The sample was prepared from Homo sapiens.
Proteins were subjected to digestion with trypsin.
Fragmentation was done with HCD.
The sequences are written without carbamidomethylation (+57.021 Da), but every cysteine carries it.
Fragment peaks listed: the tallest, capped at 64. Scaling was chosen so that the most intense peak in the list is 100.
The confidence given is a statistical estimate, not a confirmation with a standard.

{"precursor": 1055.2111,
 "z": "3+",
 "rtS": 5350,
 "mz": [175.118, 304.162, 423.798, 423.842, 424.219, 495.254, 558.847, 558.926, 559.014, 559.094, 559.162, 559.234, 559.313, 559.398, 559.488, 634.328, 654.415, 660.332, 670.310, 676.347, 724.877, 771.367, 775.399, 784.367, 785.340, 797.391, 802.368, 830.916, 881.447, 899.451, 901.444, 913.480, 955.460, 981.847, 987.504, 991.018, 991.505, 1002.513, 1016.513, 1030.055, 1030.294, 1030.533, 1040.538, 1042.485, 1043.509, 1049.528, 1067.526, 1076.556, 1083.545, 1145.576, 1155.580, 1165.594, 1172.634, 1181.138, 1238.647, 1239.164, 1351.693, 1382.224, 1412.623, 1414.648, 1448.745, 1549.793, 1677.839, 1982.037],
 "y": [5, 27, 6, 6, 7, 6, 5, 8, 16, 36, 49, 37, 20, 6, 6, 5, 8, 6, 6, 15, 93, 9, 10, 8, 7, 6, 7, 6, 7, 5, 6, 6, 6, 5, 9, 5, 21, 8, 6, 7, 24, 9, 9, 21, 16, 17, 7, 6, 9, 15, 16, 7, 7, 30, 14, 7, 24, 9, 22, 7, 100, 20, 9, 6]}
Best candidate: GAGNTSSLNPLAVGFVQTPPVISSAHIQDER picked at isotope +1 (medium, 80%) or GAGNTSSLNPLAVGFVQ[+0.9840]TPPVISSAHIQDER (very low, 10%)
Protein's organism: Homo sapiens
Measured neutral mass: 3162.611 Da (M+1 peak)
Assigned peaks (top candidate):
- 175.118: y1
- 304.162: y2
- 424.219: int QTPP
- 660.332: y5
- 670.310: b8-H2O
- 676.347: y12²⁺
- 724.877: y13²⁺
- 775.399: y14²⁺
- 784.367: b9-H2O
- 785.340: b9-NH3
- 797.391: y6
- 802.368: b9
- 830.916: y15-NH3²⁺
- 955.460: y8
- 991.018: y18²⁺
- 1040.538: y19²⁺
- 1042.485: y9
- 1083.545: b12
- 1155.580: y10
- 1165.594: b13-NH3
- 1172.634: y22-NH3²⁺
- 1181.138: y22²⁺
- 1351.693: y12
- 1448.745: y13
- 1549.793: y14
- 1677.839: y15